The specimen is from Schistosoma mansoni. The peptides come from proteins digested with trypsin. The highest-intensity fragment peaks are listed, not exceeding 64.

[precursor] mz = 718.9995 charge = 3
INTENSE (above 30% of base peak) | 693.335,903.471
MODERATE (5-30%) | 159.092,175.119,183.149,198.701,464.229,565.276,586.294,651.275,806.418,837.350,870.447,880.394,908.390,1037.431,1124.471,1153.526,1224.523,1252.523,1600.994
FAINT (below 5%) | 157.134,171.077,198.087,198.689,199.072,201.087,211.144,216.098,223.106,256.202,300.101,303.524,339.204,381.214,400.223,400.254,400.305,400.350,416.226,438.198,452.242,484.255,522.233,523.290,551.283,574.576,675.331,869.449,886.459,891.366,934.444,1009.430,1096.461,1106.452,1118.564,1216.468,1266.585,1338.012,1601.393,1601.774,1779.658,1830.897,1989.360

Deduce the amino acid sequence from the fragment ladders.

At charge 3+, a precursor m/z of 718.9995 gives a neutral mass of 2153.977 Da.

The y ladder begins at 19.018 (water plus a proton) and is read from the C-terminus:
y1 175.119: +156.101 = R
y? 464.229: +289.110 = an unread stretch
y? 565.276: +101.047 = T
y? 693.335: +128.059 = Q
y? 806.418: +113.083 = L/I
y? 903.471: +97.053 = P
y? 1118.564: +215.093 = maybe N + T, or Q + S; order not shown
Subtracting the last y ion from MH+: 1036.42 = an unread stretch

b ladder (N-terminus first), start = proton (1.007):
b? 522.233: +521.226 = an unread stretch
b? 651.275: +129.042 = E
b? 837.350: +186.075 = W
b? 908.390: +71.040 = A
b? 1037.431: +129.041 = E
b? 1124.471: +87.040 = S
b? 1252.523: +128.052 = Q

Reading, N- to C-terminus: <521.226>EWAESQPLQT<289.110>R (unresolved stretches are given as masses). Each L may be isoleucine.

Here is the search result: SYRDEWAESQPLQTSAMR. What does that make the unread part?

The gap of 521.226 is SYRD, calculated 521.223.
The gap of 289.110 is SAM, calculated 289.110.
Calculated mass 2153.980 Da; observed 2153.977 Da.

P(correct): 99%
Peaks accounted for: 903.471 y(8); 693.335 y(6); 908.390 b(7); 1037.431 b(8); 565.276 y(5); 1252.523 b(10); 837.350 b(6); 1224.523 a(10); 651.275 b(5); 806.418 y(7); 175.119 y(1); 880.394 a(7); 183.149 internal PL-CO; 159.092 imm. W; 464.229 y(4); 1124.471 b(9); 216.098 internal SQ; 339.204 internal QPL; 211.144 internal PL; 1106.452 b(9)-H2O; 201.087 internal AE; 1118.564 y(10); 522.233 b(4); 675.331 y(6)-H2O; 198.087 internal SQ-H2O; 891.366 b(7)-NH3; 223.106 a(2); 452.242 y(8)^2